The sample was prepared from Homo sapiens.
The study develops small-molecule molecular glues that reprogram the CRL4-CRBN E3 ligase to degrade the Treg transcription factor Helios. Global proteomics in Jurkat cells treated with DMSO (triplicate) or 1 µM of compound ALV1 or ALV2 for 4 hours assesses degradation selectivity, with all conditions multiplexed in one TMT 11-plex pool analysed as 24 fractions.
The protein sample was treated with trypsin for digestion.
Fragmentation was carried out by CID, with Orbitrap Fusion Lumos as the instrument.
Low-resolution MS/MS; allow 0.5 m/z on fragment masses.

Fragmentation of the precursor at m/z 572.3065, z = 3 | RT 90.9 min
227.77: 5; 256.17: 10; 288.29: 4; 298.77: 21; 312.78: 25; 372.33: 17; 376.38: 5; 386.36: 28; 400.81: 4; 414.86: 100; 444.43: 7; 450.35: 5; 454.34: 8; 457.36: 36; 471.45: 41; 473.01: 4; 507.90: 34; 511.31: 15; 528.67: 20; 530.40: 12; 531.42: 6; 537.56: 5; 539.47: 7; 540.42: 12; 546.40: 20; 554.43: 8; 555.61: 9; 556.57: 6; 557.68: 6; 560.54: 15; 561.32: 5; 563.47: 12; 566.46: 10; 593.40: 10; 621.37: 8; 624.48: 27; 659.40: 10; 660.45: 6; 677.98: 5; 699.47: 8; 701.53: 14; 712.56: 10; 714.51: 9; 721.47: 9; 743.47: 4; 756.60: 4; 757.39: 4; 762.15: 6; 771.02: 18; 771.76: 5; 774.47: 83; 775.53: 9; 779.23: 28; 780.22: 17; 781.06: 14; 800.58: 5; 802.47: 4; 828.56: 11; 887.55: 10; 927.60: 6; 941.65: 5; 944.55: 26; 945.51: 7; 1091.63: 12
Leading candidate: [+229.1629]-SHGLFGLN[+0.9840]ENQLR
Confidence: fairly high
Other contenders: none in contention
Monoisotopic mass: 1713.9001 Da
Intensity explained: 58%
Bond coverage: 10 of 12
Protein's organism: Homo sapiens
Neutral mass: 1713.898 Da
Order not fixed by the main ion series: S1-H2, N10-Q11
Fragment ions:
  414.86 b(6)^2
  774.47 y(6)
  471.45 b(7)^2
  386.36 b(5)^2
  624.48 b(4)
  944.55 y(8)
  312.78 b(4)^2
  546.40 y(9)^2
  771.02 b(12)^2
  511.31 b(3)
  530.40 y(4)
  1091.63 y(9)
  828.56 b(6)
  566.46 parent-H2O^3
  593.40 b(9)^2
  256.17 b(3)^2
  887.55 y(7)
  659.40 y(5)
  714.51 b(11)^2
  775.53 y(6) isotope
  454.34 b(2)
  945.51 y(8) isotope
  444.43 y(7)^2
  531.42 y(4) isotope
  227.77 b(2)^2
  941.65 b(7)
  288.29 y(2)
  473.01 y(8)^2